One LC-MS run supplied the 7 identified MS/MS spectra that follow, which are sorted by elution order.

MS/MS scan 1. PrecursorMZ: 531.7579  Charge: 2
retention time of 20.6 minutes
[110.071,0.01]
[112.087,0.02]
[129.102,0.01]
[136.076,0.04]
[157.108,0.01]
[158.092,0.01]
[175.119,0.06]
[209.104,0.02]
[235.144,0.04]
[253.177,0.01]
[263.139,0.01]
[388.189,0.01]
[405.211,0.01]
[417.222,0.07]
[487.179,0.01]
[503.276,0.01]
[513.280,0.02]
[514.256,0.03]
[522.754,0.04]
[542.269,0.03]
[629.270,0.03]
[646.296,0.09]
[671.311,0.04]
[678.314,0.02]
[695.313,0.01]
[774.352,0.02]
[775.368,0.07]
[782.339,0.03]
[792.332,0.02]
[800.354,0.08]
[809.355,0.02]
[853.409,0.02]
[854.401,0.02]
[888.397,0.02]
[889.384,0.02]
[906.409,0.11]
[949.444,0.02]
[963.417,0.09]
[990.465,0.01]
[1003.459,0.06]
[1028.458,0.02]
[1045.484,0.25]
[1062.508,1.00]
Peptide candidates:
#1 RPNYDQNR, very high
Modifications: none; Share of listed intensity explained: 62%; Bonds covered: 6 of 7; From protein: Uncharacterized protein (g.15095, A0A1B6FW22); Observed mass: 1061.501 Da
Peak annotations: [(175.119, "y1"), (417.222, "y3"), (695.313, "y5"), (809.355, "y6"), (906.409, "y7"), (646.296, "b5"), (774.352, "b6"), (888.397, "b7"), (157.108, "y1-H2O"), (158.092, "y1-NH3"), (792.332, "y6-NH3"), (889.384, "y7-NH3"), (629.270, "b5-NH3"), (522.754, "precursor-H2O²⁺"), (1062.508, "precursor"), (112.087, "imm. R-NH3"), (136.076, "imm. Y")]
Further peaks fit a co-eluting peptide: VYEEHTER, charge 2, m/z 531.75; its peaks: b2 263.139, y3 405.211, y4 542.269, y5 671.311, y6 800.354, y7 963.417

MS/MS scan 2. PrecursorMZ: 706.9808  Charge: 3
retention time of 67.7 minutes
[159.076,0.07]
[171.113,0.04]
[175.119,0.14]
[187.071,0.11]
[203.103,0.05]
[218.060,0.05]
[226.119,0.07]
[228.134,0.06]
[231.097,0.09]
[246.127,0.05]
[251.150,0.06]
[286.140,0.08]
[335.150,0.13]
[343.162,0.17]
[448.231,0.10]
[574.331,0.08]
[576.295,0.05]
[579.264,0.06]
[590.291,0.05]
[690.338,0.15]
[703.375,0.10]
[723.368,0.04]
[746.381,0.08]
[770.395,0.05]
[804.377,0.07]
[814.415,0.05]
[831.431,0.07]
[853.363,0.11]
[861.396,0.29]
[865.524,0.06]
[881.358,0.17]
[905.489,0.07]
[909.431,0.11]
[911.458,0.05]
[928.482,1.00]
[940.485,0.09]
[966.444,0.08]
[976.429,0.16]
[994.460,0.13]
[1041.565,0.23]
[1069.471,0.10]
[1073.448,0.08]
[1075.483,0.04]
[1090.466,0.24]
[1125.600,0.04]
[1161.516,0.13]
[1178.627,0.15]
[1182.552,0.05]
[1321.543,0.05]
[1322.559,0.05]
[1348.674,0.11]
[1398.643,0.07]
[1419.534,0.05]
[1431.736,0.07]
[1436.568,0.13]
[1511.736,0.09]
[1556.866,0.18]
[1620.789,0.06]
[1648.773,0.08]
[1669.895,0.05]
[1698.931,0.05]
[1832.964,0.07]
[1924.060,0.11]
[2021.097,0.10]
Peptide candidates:
#1 DAVGIGAVDC(cam)ANDGNNQLC(cam)R, very high
Modifications: carbamidomethylation on C10 and carbamidomethylation on C19; Share of listed intensity explained: 33%; Bonds covered: 15 of 19; From protein: Sulfhydryl oxidase (g.20851, A0A1B6FCT0); Observed mass: 2117.921 Da
Peak annotations: [(175.119, "y1"), (335.150, "y2"), (448.231, "y3"), (576.295, "y4"), (690.338, "y5"), (804.377, "y6"), (861.396, "y7"), (976.429, "y8"), (1090.466, "y9"), (1161.516, "y10"), (1321.543, "y11"), (1436.568, "y12"), (187.071, "b2"), (286.140, "b3"), (343.162, "b4"), (1073.448, "y9-NH3"), (1419.534, "y12-NH3"), (159.076, "a2"), (228.134, "AVG internal")]
Further peaks fit a co-eluting peptide: GC(cam)GPEKDHLYLQLHHLPQEQLASR, charge 4, m/z 707.36; its peaks: b2 218.060, y5 574.331, y6 703.375, y7 831.431, b8 881.358, y8 928.482, y9 1041.565, y10 1178.627, b12 1398.643, b13 1511.736

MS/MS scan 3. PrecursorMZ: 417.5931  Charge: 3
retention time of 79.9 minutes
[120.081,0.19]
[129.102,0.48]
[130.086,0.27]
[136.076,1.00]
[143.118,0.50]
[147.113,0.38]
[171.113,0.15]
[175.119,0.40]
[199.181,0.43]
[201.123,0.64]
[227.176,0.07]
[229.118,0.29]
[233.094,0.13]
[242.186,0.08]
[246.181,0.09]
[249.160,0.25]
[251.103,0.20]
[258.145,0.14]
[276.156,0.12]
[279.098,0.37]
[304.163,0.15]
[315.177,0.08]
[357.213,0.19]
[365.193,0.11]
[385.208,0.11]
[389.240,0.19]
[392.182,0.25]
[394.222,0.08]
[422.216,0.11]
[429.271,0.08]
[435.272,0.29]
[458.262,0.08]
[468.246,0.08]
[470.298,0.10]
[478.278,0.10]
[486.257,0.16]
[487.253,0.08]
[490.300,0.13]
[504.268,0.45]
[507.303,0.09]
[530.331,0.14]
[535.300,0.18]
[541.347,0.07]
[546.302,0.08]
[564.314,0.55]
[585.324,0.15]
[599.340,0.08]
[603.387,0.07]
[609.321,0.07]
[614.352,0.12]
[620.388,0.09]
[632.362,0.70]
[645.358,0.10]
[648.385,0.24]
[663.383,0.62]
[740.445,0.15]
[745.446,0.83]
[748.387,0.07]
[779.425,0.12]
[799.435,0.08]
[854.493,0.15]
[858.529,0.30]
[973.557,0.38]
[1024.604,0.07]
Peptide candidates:
#1 LIGINHILMVK, high
Modifications: none; Share of listed intensity explained: 19%; Bonds covered: 7 of 10; From protein: Peptidase S1 domain-containing protein (g.13287, A0A1B6GE75); Observed mass: 1249.757 Da
Peak annotations: [(147.113, "y1"), (246.181, "y2"), (490.300, "y4"), (603.387, "y5"), (740.445, "y6"), (854.493, "y7"), (1024.604, "y9"), (227.176, "b2"), (648.385, "b6"), (129.102, "y1-H2O"), (130.086, "y1-NH3"), (429.271, "b8-NH3²⁺"), (199.181, "a2"), (620.388, "a6")]
Further peaks fit a co-eluting peptide: LYDIIKDLEK, charge 3, m/z 417.24; its peaks: y2 276.156, y3 389.240, b3 392.182, y4 504.268, y5 632.362, y6 745.446, y7 858.529, y8 973.557

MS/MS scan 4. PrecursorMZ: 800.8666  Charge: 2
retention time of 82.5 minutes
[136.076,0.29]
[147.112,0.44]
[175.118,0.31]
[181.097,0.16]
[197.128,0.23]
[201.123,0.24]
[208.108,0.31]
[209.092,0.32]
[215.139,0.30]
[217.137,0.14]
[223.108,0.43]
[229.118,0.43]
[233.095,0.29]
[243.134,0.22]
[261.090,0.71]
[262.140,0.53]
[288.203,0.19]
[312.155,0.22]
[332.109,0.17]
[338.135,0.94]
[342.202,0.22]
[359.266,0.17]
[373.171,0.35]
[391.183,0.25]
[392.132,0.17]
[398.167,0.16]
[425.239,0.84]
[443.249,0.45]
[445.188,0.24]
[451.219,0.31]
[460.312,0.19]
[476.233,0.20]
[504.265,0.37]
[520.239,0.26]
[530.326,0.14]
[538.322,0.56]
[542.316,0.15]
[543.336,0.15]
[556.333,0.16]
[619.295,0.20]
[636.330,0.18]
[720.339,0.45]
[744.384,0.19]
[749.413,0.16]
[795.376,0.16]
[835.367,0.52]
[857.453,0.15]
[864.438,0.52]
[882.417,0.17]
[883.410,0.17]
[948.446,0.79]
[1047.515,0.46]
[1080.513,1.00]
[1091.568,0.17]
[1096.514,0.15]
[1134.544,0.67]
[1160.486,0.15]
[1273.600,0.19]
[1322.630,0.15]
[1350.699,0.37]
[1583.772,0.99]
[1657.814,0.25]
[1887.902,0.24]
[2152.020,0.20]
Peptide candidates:
#1 MEMIDVSGYVAEEK, high
Modifications: none; Share of listed intensity explained: 12%; Bonds covered: 6 of 13; Observed mass: 1599.719 Da
Peak annotations: [(147.112, "y1"), (476.233, "y4"), (882.417, "y8"), (1096.514, "y10"), (261.090, "b2"), (392.132, "b3"), (1322.630, "y12-H2O"), (233.095, "a2"), (136.076, "imm. Y")]
Further peaks fit a co-eluting peptide: QPELSVLDTDLEDK, charge 2, m/z 801.40; its peaks: y2 262.140, y3 391.183, y4 504.265, y5 619.295, y6 720.339, y7 835.367, y8 948.446, y9 1047.515, y10 1134.544

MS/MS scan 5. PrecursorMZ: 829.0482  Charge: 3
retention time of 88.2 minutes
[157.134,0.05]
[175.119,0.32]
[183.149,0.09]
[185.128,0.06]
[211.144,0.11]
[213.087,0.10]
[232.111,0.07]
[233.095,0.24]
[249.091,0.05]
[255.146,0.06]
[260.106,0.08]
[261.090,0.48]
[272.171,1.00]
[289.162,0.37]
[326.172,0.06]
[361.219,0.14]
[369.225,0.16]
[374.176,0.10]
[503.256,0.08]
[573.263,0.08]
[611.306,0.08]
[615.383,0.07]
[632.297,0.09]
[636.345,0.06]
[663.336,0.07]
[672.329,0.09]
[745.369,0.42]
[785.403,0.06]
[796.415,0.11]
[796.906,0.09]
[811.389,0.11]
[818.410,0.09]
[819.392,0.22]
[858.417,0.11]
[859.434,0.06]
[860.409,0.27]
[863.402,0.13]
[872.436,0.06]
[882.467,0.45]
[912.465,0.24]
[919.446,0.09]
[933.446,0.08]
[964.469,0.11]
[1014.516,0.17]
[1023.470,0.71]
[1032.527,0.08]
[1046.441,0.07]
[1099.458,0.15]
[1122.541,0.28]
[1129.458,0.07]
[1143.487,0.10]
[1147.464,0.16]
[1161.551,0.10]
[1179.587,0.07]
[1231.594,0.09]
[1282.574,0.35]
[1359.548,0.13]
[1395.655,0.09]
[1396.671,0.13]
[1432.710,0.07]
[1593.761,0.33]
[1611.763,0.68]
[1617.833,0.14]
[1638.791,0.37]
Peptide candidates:
#1 TSVC(cam)GPHC(cam)FTPDLMPLVGEDPR, high
Modifications: carbamidomethylation on C4 and carbamidomethylation on C8; Share of listed intensity explained: 22%; Bonds covered: 7 of 21; From protein: Sarcosine dehydrogenase, mitochondrial (g.16468, A0A1B6G339); Observed mass: 2484.123 Da
Peak annotations: [(175.119, "y1"), (272.171, "y2"), (573.263, "y5"), (672.329, "y6"), (882.467, "y8"), (1147.464, "b10"), (1359.548, "b12"), (255.146, "y2-NH3"), (1129.458, "b10-H2O"), (326.172, "PDL internal"), (611.306, "PLVGED internal")]
Further peaks fit a co-eluting peptide: MEIC(cam)VYDLEVDNR, charge 2, m/z 828.37; its peaks: b2 261.090, y2 289.162, b3 374.176, y4 503.256, y5 632.297, y7 860.409, y8 1023.470, y9 1122.541, y10 1282.574, y11 1395.655

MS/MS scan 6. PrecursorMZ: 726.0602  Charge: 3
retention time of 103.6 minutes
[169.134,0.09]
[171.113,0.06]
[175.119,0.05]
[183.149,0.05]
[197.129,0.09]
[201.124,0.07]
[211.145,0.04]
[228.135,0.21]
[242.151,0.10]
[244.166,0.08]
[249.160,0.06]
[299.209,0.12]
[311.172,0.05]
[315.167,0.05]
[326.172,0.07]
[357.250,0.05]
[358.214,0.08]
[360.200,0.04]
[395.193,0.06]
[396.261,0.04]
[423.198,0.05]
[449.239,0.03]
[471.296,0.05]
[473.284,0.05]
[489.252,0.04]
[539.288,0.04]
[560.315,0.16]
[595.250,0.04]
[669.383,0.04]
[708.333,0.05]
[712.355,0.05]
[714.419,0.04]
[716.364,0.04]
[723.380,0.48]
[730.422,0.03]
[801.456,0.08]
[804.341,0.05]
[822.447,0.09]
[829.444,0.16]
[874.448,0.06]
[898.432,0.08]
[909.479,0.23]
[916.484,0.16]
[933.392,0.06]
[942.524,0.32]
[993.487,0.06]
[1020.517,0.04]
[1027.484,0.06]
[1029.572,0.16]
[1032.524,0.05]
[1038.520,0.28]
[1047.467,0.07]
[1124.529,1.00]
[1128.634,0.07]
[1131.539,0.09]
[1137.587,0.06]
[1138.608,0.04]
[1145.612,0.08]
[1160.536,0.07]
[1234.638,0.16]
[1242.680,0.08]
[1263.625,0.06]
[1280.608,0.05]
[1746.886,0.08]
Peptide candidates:
#1 DLDKPFLLPVESVYSIQGR, very high
Modifications: none; Share of listed intensity explained: 38%; Bonds covered: 12 of 18; From protein: Elongation factor Tu (g.24244, A0A1B6F459); Observed mass: 2175.159 Da
Peak annotations: [(175.119, "y1"), (360.200, "y3"), (473.284, "y4"), (560.315, "y5"), (723.380, "y6"), (822.447, "y7"), (909.479, "y8"), (1038.520, "y9"), (1137.587, "y10"), (1234.638, "y11"), (716.364, "b6"), (829.444, "b7"), (942.524, "b8"), (1020.517, "y9-H2O"), (201.124, "a2"), (801.456, "a7"), (326.172, "PVE internal"), (358.214, "PFL internal"), (471.296, "PFLL internal")]

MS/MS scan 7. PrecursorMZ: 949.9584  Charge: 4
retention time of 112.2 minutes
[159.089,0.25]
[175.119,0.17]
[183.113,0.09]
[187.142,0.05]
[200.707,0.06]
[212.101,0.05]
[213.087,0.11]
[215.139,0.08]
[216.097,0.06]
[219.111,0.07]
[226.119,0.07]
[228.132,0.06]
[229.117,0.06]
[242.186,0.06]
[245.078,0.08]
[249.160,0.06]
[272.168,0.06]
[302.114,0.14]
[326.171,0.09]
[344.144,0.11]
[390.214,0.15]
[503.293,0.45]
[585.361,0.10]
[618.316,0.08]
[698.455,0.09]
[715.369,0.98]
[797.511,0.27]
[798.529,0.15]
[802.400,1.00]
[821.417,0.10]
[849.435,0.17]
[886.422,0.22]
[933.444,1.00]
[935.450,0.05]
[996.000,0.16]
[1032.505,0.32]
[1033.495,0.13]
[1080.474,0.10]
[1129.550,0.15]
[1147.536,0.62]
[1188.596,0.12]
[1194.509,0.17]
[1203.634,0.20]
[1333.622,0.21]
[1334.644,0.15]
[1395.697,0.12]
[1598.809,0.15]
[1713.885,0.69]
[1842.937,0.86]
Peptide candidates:
#1 KIETIIVKPDAGDFADEFVEDMWDVMSPDITNR, very high
Modifications: none; Share of listed intensity explained: 78%; Bonds covered: 16 of 32; From protein: Uncharacterized protein (g.23425, A0A1B6G8Q9); Observed mass: 3795.804 Da
Peak annotations: [(175.119, "y1"), (390.214, "y3"), (503.293, "y4"), (618.316, "y5"), (715.369, "y6"), (802.400, "y7"), (933.444, "y8"), (1032.505, "y9"), (1147.536, "y10"), (1333.622, "y11"), (242.186, "b2"), (585.361, "b5"), (698.455, "b6"), (797.511, "b7"), (1713.885, "b16"), (1842.937, "b17"), (1129.550, "y10-H2O"), (228.132, "b4-NH3²⁺"), (187.142, "TI-CO internal"), (213.087, "PD internal"), (215.139, "TI internal"), (216.097, "TN internal"), (219.111, "FA internal"), (229.117, "VE internal"), (245.078, "DE internal"), (302.114, "WD internal"), (326.171, "PDI internal"), (344.144, "VED internal"), (159.089, "imm. W")]

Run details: The study traces how sperm conjugation evolved across arthropods and uses comparative proteomics of spermatostyles (sperm conjugate structures) from true bugs to test for molecular convergence with beetles. Spermatostyles pooled from several males were prepared in two replicate samples per species, each split into four gel slices. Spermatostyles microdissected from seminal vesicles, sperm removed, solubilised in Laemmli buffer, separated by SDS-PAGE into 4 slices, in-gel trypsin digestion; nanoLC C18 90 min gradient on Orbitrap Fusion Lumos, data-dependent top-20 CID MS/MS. Sample conditions: organism: Cuerna striata; material: spermatostyles (pooled from several males); extract: SDS-PAGE gel slice, in-gel tryptic digest; fraction: gel slice 2. Protease for the digest: trypsin. These spectra were measured on Orbitrap Fusion Lumos.